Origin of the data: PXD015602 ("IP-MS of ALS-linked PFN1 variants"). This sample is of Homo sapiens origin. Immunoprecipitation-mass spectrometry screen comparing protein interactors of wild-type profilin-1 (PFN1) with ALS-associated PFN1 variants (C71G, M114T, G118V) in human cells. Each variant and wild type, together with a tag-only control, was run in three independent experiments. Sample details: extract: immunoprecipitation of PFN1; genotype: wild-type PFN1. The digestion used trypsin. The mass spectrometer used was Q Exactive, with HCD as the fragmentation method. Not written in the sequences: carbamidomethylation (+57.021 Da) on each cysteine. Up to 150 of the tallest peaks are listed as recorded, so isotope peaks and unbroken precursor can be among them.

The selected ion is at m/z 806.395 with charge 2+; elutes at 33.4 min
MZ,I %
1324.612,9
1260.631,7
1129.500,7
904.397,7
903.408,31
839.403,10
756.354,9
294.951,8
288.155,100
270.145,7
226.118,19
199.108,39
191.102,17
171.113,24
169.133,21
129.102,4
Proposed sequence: GGKPEPPAM[Oxidation]PQPVPTA with a sodium ion in place of a proton (+21.982 Da) (unlocalised) 40%; none of these 60%
Precursor neutral mass: 1610.775 Da
Labelled peaks: [(191.102, "y2"), (288.155, "y3"), (756.354, "b8"), (903.408, "b9"), (1324.612, "b13"), (270.145, "y3-H2O"), (839.403, "y8-NH3"), (226.118, "b3-NH3"), (1260.631, "b13-CH4SO"), (171.113, "int. PT-CO"), (199.108, "int. PT")]